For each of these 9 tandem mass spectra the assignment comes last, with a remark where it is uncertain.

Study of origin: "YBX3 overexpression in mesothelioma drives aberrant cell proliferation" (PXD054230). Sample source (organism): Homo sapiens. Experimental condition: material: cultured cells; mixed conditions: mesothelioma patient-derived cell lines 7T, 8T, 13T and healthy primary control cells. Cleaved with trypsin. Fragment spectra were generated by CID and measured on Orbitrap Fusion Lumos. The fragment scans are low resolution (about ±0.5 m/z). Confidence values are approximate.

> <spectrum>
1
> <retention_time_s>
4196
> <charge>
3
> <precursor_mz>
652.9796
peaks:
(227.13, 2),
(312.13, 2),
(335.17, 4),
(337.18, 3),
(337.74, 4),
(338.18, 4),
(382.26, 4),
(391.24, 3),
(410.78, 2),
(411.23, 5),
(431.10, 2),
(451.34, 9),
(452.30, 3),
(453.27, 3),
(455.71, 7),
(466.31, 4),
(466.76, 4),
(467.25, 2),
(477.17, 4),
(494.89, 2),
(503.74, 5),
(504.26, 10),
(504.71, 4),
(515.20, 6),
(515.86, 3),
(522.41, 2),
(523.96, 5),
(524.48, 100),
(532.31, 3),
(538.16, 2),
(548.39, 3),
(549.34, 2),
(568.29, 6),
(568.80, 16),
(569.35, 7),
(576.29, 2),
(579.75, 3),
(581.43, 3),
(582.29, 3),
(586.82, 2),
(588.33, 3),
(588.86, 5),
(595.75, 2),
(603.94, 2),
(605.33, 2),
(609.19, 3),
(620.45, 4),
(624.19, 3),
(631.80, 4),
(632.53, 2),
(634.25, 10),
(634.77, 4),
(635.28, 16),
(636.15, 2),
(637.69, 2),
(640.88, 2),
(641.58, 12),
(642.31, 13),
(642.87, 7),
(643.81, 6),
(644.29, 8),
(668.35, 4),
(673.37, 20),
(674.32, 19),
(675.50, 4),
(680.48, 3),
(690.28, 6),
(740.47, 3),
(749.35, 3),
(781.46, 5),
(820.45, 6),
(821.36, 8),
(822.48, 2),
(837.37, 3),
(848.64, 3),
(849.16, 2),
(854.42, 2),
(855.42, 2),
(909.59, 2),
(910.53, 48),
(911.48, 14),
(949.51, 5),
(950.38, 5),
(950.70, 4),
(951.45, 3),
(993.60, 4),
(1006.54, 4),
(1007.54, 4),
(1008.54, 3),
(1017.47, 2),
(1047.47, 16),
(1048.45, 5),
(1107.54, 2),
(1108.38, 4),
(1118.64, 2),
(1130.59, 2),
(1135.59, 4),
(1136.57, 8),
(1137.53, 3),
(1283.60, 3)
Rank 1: (tmtpro)-FESLEPEMNN(deam)QASR
Confidence: 0.70
Could also be: (tmtpro)-FESLEPEMNNQ(deam)ASR - 0.20; (tmtpro)-FESLEPEMN(deam)NQASR - 0.05
The doubt is over which residue is modified.
From protein: Spectrin beta chain, non-erythrocytic 1 (SPTBN1, Q01082) | Taxon: Homo sapiens | Observed mass: 1955.917 Da
Annotation under the best match: 411.23 = y7++; 504.26 = b6++; 524.48 = y9++; 568.80 = b7++; 576.29 = y5; 588.86 = y10++; 634.25 = b8++; 668.35 = b3; 673.37 = y6-NH3; 690.28 = y6; 781.46 = b4; 821.36 = y7; 822.48 = y7 iso1; 910.53 = b5; 911.48 = b5 iso1; 950.38 = y8; 1047.47 = y9; 1048.45 = y9 iso1; 1136.57 = b7; 1137.53 = b7 iso1

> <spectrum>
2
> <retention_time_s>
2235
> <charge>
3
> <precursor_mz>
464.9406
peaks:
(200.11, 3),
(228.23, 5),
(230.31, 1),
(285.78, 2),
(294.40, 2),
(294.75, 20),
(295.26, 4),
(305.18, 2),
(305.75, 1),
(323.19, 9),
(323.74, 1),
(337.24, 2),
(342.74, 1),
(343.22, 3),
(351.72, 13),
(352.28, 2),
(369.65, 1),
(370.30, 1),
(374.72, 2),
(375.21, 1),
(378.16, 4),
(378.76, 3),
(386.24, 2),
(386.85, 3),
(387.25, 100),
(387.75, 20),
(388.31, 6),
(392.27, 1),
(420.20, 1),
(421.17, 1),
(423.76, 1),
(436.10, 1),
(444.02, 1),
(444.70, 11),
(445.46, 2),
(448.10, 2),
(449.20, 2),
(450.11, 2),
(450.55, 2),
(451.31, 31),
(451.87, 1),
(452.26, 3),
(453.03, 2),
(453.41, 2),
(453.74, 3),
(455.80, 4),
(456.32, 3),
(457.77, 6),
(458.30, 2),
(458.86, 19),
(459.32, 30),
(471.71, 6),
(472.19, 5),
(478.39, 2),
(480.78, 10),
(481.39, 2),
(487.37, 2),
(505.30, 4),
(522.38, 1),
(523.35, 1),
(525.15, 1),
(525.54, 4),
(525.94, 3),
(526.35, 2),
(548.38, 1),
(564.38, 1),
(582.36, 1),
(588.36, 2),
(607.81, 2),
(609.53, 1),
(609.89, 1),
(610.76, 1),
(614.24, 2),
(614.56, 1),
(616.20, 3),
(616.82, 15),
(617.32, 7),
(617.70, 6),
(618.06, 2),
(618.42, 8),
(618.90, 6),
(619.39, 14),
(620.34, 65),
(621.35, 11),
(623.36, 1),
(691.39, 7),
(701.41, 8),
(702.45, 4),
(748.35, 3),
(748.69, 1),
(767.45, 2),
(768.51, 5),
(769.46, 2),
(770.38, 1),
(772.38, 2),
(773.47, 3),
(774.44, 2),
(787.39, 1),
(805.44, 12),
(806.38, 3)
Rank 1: (tmtpro)-SIN(deam)AGGHK(tmtpro)
Confidence: 0.98
PTMs: a TMTpro tag on the N-terminus, deamidation on N3 and a TMTpro tag on K8 | Precursor error: -1.3 ppm | From protein: Non-selective voltage-gated ion channel VDAC2 (VDAC2, P45880) | Taxon: Homo sapiens | Observed mass: 1391.800 Da
Annotation: 294.75 = y2++; 323.19 = y3++; 351.72 = y4++; 387.25 = y5++; 444.70 = y6++; 451.31 = y1; 459.32 = p-H2O+++; 505.30 = b2; 588.36 = y2; 620.34 = b3; 621.35 = b3 iso1; 691.39 = b4; 748.35 = b5; 773.47 = y5; 805.44 = b6; 806.38 = b6 iso1

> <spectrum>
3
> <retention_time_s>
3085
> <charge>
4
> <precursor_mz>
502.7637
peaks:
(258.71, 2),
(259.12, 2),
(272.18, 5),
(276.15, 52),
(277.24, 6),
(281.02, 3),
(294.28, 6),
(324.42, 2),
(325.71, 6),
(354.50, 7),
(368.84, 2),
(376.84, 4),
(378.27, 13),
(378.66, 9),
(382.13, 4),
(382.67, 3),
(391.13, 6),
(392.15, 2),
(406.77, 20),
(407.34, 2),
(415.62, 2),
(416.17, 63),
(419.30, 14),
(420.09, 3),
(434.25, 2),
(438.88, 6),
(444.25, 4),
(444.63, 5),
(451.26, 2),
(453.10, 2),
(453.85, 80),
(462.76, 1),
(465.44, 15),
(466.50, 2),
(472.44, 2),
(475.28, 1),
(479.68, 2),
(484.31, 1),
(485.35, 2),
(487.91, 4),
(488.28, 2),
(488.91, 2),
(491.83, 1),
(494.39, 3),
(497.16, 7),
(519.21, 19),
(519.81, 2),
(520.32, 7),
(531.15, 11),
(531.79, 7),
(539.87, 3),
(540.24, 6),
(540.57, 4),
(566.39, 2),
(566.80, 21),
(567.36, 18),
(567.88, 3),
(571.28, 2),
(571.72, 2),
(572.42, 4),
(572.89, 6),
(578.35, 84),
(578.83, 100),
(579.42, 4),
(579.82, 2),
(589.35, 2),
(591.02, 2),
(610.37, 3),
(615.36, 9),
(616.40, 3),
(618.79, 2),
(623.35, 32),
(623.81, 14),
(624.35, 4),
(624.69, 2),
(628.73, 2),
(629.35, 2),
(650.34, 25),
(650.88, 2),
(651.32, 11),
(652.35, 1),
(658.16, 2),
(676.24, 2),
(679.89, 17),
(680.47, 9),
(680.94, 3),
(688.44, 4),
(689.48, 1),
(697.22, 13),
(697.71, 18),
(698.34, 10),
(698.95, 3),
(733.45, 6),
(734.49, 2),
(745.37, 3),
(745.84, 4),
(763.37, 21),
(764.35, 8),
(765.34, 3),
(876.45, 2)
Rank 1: (tmtpro)-NPVHN(deam)GHALLMQDTR
Confidence: 0.98
PTMs: a TMTpro tag on the N-terminus and deamidation on N5 | Precursor error: -1.2 ppm | From protein: Bifunctional 3'-phosphoadenosine 5'-phosphosulfate synthase 2 (PAPSS2, O95340) | Taxon: Homo sapiens | Observed mass: 2007.026 Da
Annotation: 276.15 = y2; 378.27 = b8+++; 416.17 = b9+++; 419.30 = b1; 453.85 = b10+++; 465.44 = y8-H2O++ or y12+++; 519.21 = y4; 566.80 = b8++; 578.35 = b13+++; 615.36 = b3; 616.40 = b3 iso1; 623.35 = b9++; 650.34 = y5; 679.89 = b10++; 697.71 = y12++; 763.37 = y6; 764.35 = y6 iso1

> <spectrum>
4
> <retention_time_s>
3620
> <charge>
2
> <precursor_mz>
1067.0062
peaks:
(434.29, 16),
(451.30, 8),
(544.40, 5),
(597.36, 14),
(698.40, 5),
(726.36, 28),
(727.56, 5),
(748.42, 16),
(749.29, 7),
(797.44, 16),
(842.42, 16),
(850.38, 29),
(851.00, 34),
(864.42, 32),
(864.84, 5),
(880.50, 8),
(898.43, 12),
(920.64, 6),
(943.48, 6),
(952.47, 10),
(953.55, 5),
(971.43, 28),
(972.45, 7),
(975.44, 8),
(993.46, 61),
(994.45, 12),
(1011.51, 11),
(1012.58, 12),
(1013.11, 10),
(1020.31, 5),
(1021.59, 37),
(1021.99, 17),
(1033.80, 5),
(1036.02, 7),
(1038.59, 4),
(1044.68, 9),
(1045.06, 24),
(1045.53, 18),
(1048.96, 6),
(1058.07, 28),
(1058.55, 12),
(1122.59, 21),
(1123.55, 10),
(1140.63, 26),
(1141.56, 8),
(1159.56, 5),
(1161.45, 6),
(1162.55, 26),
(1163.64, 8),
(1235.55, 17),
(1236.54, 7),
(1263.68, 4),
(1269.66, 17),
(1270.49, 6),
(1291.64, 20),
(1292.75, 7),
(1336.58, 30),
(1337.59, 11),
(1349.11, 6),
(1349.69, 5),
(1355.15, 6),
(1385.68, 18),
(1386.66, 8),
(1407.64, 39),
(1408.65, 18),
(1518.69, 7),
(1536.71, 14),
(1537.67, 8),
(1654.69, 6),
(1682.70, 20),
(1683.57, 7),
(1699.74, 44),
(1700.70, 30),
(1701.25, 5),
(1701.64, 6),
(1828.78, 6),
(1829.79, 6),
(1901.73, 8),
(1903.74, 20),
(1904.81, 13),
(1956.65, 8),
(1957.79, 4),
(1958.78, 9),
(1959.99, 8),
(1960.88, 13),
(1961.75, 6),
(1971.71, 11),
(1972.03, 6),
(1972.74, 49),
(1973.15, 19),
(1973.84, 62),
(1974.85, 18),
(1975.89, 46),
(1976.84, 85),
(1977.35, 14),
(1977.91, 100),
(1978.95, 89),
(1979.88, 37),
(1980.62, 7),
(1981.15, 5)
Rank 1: (tmtpro)-EYEATLEEC(cam)C(cam)AK(tmtpro) with a sodium ion in place of a proton (+21.982 Da); the site is not settled
Confidence: 0.90
From protein: Albumin (ALB, P02769) | Taxon: Bos taurus | Observed mass: 2131.998 Da
Annotation: 434.29 = b1; 451.30 = y1; 597.36 = b2; 698.40 = a3; 726.36 = b3; 727.56 = b3 iso1; 797.44 = b4; 842.42 = y4; 850.38 = y11++; 880.50 = b5-H2O; 898.43 = b5; 975.44 = y5-H2O; 993.46 = y5; 994.45 = y5 iso1; 1011.51 = b6; 1058.07 = p-H2O++; 1122.59 = y6 or b7-H2O; 1140.63 = b7; 1141.56 = b7 iso1; 1235.55 = y7; 1236.54 = y7 iso1; 1263.68 = a8; 1291.64 = b8; 1292.75 = b8 iso1; 1336.58 = y8; 1337.59 = y8 iso1; 1407.64 = y9; 1408.65 = y9 iso1; 1518.69 = y10-H2O; 1536.71 = y10; 1537.67 = y10 iso1; 1654.69 = a11; 1682.70 = b11; 1683.57 = b11 iso1; 1699.74 = y11; 1700.70 = y11 iso1

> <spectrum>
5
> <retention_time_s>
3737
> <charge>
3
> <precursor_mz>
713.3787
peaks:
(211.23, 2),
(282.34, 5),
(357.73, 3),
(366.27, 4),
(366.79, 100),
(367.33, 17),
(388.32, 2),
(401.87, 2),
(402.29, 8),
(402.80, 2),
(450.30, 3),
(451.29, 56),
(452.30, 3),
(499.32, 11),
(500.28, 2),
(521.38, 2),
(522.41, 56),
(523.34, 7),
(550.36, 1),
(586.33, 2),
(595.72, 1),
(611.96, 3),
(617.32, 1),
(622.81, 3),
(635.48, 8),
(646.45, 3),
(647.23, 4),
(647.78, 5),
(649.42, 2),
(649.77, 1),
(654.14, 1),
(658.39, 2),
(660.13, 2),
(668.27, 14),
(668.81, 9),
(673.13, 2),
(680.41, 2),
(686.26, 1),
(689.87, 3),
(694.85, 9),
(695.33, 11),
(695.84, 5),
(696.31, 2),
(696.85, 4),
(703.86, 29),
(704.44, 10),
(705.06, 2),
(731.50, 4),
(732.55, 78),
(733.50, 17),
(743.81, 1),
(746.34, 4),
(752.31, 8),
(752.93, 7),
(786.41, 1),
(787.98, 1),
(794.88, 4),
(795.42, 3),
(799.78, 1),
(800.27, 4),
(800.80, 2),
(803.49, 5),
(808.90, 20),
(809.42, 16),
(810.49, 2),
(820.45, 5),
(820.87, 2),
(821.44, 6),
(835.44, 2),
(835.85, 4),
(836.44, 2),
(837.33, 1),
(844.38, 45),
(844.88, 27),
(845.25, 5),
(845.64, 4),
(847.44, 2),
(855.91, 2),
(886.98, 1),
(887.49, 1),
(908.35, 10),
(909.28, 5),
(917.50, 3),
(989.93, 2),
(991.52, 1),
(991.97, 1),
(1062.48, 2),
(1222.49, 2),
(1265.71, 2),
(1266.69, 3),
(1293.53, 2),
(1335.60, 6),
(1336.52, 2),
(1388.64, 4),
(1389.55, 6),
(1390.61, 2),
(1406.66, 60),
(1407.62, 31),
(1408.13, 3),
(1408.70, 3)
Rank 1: IISNASC(cam)TTNC(cam)LAPLAK(tmtpro)
Confidence: 0.99
PTMs: carbamidomethylation on C7, carbamidomethylation on C11 and a TMTpro tag on K17 | Precursor error: -2.5 ppm | From protein: Glyceraldehyde-3-phosphate dehydrogenase (GAPDH, P04406) | Taxon: Homo sapiens | Observed mass: 2137.114 Da
Annotation: 366.79 = y4++; 402.29 = y5++; 451.29 = y1; 452.30 = y1 iso1; 499.32 = b5; 500.28 = b5 iso1; 522.41 = y2; 523.34 = y2 iso1; 586.33 = b6; 611.96 = b11++; 635.48 = y3; 646.45 = y9++; 668.27 = b12++; 694.85 = b13-H2O++; 703.86 = b13++; 732.55 = y4; 733.50 = y4 iso1; 746.34 = b7; 752.31 = b14++; 803.49 = y5; 808.90 = b15++; 820.45 = y12++; 835.44 = b16-H2O++; 844.38 = b16++; 847.44 = b8; 855.91 = y13++; 1062.48 = b10; 1222.49 = b11; 1335.60 = b12; 1336.52 = b12 iso1; 1388.64 = b13-H2O; 1406.66 = b13; 1407.62 = b13 iso1

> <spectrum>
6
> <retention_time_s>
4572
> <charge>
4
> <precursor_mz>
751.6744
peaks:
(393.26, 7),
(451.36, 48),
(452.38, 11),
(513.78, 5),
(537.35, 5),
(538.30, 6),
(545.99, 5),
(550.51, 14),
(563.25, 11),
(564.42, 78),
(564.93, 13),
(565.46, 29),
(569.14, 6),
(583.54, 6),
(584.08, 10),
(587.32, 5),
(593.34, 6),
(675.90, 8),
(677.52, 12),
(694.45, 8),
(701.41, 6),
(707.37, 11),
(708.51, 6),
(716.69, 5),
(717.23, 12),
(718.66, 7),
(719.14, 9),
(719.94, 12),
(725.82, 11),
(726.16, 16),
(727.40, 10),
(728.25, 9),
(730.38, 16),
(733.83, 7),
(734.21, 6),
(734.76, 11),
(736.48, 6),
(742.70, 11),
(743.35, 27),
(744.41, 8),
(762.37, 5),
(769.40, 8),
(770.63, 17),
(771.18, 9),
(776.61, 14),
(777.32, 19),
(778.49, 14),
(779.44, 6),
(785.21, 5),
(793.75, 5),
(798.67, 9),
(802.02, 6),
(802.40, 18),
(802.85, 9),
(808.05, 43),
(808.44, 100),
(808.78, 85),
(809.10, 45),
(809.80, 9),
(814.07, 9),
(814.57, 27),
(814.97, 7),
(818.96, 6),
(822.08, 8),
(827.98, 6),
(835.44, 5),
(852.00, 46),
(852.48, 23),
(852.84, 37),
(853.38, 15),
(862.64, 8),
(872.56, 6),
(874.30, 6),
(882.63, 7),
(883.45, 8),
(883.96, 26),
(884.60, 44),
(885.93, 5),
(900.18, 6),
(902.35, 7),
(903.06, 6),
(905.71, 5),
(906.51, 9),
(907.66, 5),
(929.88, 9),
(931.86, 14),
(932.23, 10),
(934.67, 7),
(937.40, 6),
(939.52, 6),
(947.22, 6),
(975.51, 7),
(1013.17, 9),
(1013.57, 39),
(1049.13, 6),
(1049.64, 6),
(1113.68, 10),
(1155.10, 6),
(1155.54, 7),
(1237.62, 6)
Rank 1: (tmtpro)-MIQDGK(tmtpro)GDVTITN(deam)DGATILK(tmtpro)
Confidence: 0.80
Could also be: another sequence or form - 0.20
Observed mass: 3002.668 Da
Annotation: 451.36 = y1; 452.38 = y1 iso1; 564.42 = y2; 675.90 = y10++; 677.52 = y3; 883.96 = b11++; 906.51 = y6; 907.66 = y6 iso1; 934.67 = b12++; 1049.64 = b14++; 1113.68 = b16++; 1237.62 = y9

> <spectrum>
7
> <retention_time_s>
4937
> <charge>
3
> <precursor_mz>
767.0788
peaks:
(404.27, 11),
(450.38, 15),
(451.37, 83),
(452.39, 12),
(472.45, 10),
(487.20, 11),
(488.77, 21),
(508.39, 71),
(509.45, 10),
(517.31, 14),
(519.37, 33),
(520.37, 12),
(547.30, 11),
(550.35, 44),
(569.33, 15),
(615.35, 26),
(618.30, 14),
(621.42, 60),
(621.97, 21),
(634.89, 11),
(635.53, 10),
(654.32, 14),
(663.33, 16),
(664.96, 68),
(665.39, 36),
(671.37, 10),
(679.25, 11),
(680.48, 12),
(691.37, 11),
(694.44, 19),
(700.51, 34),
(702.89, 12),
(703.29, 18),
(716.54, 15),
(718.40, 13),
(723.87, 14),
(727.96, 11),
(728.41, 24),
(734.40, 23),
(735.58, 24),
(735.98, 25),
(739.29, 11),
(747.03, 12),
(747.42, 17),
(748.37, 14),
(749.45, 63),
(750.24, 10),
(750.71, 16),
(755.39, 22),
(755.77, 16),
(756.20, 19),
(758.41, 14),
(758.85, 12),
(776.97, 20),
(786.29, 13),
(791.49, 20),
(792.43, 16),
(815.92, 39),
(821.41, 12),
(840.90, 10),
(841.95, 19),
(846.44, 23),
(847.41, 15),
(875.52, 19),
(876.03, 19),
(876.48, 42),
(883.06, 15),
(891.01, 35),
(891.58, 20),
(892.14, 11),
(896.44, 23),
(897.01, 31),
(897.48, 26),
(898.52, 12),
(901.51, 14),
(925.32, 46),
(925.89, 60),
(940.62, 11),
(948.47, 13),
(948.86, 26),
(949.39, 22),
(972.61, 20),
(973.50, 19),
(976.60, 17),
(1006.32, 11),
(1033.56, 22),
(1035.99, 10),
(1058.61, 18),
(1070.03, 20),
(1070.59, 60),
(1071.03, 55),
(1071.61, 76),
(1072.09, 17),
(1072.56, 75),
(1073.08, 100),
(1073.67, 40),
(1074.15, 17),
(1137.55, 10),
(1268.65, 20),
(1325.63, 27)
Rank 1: not identified
Observed mass: 2298.215 Da

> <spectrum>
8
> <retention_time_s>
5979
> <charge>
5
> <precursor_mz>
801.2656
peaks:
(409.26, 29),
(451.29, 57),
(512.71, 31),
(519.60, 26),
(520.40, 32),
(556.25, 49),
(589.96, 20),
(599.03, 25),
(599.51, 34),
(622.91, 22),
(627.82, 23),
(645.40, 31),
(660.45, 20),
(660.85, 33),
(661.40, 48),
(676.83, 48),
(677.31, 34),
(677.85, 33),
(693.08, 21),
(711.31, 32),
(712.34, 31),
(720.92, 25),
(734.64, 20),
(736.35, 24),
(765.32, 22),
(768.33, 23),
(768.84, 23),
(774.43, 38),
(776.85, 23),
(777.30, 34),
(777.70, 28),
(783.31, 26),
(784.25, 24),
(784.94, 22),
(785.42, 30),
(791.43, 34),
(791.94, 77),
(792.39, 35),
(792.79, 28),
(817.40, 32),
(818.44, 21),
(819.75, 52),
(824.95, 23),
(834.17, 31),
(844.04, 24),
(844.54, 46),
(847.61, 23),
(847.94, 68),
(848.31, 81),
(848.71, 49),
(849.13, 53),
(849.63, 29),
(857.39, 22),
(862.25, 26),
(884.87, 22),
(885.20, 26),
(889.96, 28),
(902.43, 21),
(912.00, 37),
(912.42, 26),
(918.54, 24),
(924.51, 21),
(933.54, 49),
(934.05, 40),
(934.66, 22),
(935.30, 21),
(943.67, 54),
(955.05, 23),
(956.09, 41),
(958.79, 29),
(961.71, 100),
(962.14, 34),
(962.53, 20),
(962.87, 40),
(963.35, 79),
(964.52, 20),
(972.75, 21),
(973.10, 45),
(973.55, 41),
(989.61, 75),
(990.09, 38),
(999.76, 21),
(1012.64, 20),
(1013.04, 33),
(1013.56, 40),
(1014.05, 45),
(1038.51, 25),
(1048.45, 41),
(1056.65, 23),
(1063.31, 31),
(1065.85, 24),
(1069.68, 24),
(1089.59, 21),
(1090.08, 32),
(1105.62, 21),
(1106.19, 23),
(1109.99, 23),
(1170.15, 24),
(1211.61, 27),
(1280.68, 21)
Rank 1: (tmtpro)-K(tmtpro)EGN(deam)ASGVSLLEALDTILPPTRPTDK(tmtpro)PLR
Confidence: 0.90
PTMs: a TMTpro tag on the N-terminus, a TMTpro tag on K1, deamidation on N4 and a TMTpro tag on K26 | Precursor error: -1.7 ppm | From protein: Elongation factor 1-alpha 2 (EEF1A2, Q05639) | Taxon: Homo sapiens | Observed mass: 4001.292 Da
Annotation: 599.03 = b6++; 817.40 = y4; 818.44 = y4 iso1; 933.54 = b13++; 955.05 = y14++; 990.09 = b14++; 1013.04 = y15++; 1038.51 = b4 or b15-H2O++

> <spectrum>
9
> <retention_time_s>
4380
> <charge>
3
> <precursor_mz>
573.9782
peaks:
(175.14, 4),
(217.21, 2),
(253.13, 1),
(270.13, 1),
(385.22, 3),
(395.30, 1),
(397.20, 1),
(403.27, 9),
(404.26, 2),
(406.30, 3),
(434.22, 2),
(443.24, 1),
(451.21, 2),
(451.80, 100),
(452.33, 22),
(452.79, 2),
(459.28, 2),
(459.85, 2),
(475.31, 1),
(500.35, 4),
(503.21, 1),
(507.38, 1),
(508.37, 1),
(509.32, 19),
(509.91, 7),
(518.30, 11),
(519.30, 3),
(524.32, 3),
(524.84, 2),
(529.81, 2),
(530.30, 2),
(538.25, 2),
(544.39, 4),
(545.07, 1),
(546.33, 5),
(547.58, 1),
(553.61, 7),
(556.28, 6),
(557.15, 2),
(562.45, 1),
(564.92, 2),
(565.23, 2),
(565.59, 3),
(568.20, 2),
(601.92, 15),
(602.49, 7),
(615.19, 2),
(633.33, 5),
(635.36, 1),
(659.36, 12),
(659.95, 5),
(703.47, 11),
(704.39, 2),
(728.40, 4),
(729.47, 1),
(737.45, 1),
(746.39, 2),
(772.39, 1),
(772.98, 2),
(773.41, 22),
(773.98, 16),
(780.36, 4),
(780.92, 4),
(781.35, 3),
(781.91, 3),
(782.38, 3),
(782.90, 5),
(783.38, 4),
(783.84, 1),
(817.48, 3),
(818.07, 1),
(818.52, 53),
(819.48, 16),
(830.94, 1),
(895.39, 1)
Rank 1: (tmtpro)-GLLDDLRN(deam)DLDR
Confidence: 0.99
PTMs: a TMTpro tag on the N-terminus and deamidation on N8 | Precursor error: +0.2 ppm | From protein: Cytoskeleton-associated protein 4 (CKAP4, Q07065) | Taxon: Homo sapiens | Observed mass: 1718.913 Da
Annotation: 175.14 = y1; 385.22 = y3-H2O; 403.27 = y3; 404.26 = y3 iso1; 451.80 = y7++; 509.32 = y8++; 518.30 = y4; 519.30 = y4 iso1; 544.39 = b7++; 601.92 = b8++; 633.33 = y5; 659.36 = b9++; 703.47 = b4; 704.39 = b4 iso1; 773.41 = b11++; 818.52 = b5; 819.48 = b5 iso1